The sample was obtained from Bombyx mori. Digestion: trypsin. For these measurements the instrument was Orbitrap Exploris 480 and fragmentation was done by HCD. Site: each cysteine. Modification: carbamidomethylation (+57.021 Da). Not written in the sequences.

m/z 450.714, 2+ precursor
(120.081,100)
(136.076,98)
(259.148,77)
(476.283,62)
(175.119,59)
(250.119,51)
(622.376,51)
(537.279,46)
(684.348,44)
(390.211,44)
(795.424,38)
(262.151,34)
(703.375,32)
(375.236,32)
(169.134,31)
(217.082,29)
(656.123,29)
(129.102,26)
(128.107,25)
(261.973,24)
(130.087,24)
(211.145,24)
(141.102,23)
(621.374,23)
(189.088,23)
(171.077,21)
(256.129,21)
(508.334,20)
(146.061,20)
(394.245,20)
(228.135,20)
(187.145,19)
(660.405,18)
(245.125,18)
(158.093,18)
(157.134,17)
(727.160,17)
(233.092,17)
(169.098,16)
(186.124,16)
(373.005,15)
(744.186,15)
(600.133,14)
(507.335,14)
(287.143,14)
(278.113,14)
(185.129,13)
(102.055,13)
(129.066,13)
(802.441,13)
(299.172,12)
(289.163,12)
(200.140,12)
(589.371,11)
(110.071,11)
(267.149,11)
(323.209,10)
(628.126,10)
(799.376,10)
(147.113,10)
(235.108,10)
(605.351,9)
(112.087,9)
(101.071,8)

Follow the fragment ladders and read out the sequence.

For the precursor at m/z 450.714 in charge state 2+, the neutral mass is 899.413 Da.

y series read C-terminus first; origin at water plus a proton (19.018):
y1 175.119: +156.101 = R
y ion 289.163: +114.044 = perhaps N, or G + G
y ion 390.211: +101.048 = T
y ion 537.279: +147.068 = F
y ion 684.348: +147.069 = F
y ion 799.376: +115.028 = D
Mass difference, last y ion to MH+: 101.04 = T

Combined: TDFFT[114.044 Da]R. These steps give only the mass of each gap.

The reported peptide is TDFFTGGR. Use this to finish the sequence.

114.044 = GG (calculated 114.043)
The peptide's calculated mass is 899.414 Da.

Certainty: 99%
Assigned peaks:
112.09,imm(R-NH3)
120.08,imm(F)
158.09,y1-NH3
175.12,y1
189.09,a2
217.08,b2
289.16,y3
390.21,y4
537.28,y5
684.35,y6
799.38,y7